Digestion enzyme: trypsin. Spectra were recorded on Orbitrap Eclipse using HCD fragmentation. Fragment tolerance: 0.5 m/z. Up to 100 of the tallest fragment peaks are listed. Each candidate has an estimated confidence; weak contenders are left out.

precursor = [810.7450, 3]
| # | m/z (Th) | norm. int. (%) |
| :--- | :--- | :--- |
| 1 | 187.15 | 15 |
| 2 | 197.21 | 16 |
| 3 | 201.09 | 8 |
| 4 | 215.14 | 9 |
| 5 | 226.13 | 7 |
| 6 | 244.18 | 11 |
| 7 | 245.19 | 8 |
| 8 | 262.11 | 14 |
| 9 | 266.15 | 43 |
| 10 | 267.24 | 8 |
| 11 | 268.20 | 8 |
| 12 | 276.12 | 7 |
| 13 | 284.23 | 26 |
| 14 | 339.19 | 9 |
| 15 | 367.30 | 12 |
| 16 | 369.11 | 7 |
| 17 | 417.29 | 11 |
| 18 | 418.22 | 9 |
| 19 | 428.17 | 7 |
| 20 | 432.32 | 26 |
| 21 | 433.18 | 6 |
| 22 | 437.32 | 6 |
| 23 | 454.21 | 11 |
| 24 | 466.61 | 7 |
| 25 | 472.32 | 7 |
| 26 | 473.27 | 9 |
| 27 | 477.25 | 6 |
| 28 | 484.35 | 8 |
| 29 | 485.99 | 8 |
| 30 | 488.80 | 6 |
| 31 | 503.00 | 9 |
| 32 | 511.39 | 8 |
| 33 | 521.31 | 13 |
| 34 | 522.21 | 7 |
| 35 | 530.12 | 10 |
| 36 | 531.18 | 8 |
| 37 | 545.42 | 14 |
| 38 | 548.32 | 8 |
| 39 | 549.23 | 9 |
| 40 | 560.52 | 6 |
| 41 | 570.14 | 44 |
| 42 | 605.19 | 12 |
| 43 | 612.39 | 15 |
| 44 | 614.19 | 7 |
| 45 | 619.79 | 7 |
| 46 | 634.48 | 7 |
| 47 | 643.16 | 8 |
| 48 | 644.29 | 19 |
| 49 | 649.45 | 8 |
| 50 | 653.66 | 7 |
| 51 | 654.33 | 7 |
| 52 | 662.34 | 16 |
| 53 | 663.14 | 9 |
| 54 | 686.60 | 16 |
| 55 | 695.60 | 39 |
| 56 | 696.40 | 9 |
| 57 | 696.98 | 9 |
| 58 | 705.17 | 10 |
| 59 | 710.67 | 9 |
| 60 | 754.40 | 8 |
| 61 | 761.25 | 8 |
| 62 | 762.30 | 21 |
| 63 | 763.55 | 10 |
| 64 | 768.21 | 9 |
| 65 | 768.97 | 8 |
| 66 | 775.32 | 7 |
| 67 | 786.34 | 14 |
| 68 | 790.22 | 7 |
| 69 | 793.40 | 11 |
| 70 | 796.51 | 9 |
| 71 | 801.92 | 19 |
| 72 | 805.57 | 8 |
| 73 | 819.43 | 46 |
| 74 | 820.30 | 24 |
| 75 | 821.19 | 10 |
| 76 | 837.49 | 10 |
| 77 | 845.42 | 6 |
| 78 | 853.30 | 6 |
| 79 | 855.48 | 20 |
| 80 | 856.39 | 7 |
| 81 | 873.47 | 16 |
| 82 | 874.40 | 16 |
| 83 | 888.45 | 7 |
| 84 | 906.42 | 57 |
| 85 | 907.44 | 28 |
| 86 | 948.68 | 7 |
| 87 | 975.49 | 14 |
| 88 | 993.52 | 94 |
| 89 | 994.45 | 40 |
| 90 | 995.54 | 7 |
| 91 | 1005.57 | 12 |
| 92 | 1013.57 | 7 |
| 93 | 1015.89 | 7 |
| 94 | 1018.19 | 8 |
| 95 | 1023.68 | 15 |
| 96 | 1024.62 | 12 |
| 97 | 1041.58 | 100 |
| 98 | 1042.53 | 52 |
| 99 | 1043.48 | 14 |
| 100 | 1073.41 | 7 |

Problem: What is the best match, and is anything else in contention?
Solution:
* PGLVSASSSSPAPVSLSSGGC(+57.02)LGLDK, probability 99%

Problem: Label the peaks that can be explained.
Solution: y2-H2O at 244.18, y2 at 262.11, b3 at 268.20, b4 at 367.30, y4 at 432.32, y4 iso1 at 433.18, b5 at 454.21, y5 at 545.42, b13++ at 570.14, b7 at 612.39, y14++ at 695.60, b9 at 786.34, y8 at 819.43, y8 iso1 at 820.30, b10-H2O at 855.48, b10-H2O iso1 at 856.39, b10 at 873.47, y9-H2O at 888.45, y9 at 906.42, y9 iso1 at 907.44, y10-H2O at 975.49, y10 at 993.52, y10 iso1 at 994.45, a12 at 1013.57, b12 at 1041.58, b12 iso1 at 1042.53

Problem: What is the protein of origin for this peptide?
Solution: Nuclear pore complex protein Nup153 (Nup153, E9Q3G8), residues 813 to 838.